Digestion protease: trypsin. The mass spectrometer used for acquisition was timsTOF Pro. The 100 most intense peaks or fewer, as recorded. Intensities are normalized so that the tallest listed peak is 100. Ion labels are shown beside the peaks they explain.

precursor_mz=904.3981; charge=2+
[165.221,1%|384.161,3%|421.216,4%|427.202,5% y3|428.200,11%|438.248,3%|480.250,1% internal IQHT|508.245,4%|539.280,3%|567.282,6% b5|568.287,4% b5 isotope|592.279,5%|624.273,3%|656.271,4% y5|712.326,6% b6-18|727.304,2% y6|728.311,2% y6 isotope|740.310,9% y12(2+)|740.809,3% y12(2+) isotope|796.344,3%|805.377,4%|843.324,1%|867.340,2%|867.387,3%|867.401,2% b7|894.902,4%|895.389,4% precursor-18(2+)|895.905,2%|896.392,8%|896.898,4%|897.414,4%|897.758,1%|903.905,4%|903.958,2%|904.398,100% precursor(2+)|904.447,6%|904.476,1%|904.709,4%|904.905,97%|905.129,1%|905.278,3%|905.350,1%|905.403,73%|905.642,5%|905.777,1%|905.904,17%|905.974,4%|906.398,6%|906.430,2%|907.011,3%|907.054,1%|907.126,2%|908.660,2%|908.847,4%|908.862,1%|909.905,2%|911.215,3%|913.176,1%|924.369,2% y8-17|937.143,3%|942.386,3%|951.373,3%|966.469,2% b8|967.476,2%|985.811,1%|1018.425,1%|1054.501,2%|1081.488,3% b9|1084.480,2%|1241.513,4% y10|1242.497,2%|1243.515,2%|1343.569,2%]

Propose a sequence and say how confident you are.
SIQHTYHVDANDHDR (prob. 0.99)

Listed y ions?
y3, y5, y6, y10 and y12.